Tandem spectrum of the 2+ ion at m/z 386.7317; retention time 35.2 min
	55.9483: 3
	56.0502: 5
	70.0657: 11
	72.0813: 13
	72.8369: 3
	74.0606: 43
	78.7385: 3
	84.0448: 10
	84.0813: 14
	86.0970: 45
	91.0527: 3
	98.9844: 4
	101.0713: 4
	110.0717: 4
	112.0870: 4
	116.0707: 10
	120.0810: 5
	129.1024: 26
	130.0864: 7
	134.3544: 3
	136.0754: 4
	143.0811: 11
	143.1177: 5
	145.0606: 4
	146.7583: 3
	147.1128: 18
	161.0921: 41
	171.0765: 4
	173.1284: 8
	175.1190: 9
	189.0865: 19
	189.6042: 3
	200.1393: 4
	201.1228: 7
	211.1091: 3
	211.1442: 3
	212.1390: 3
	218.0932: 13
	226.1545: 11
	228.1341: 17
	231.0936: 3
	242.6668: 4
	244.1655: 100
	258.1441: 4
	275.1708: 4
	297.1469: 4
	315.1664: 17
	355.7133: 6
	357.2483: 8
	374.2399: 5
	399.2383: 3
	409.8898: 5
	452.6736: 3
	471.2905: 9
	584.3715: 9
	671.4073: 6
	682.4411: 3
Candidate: TSINIPK
Posterior probability: 0.99
Modifications: none
Explained intensity: 71%
Backbone bonds with an ion: 6 of 6
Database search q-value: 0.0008
From protein: Activating signal cointegrator 1 complex subunit 1 (Ascc1, Q9D8Z1)
Location: 89-95
Protein's organism: Mus musculus
Peaks accounted for: 147.1128 [y_1] | 244.1655 [y_2] | 357.2483 [y_3] | 471.2905 [y_4] | 584.3715 [y_5] | 671.4073 [y_6] | 189.0865 [b_2] | 129.1024 [y_1-H2O] | 130.0864 [y_1-NH3] | 226.1545 [y_2-H2O] | 171.0765 [b_2-H2O] | 74.0606 [a_1] | 161.0921 [a_2] | 173.1284 [SI-CO internal] | 200.1393 [IN-CO internal] | 201.1228 [SI internal] | 211.1442 [IP internal] | 228.1341 [IN internal] | 315.1664 [SIN internal] | 70.0657 [immonium P] | 84.0813 [immonium K-NH3] | 86.0970 [immonium L/I]

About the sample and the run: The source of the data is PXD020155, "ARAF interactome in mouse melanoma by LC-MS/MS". In terms of species, the sample is from Mus musculus. Recorded for this sample: strain: NRAS-mutated mouse melanoma cells; material: cultured melanoma cells; medium: HAM F-12 with 10% fetal bovine serum; extract: anti-ARAF immunoprecipitation, on-bead tryptic digest. Proteins were proteolysed with trypsin. Acquisition details: instrument Q Exactive HF-X, fragmentation HCD.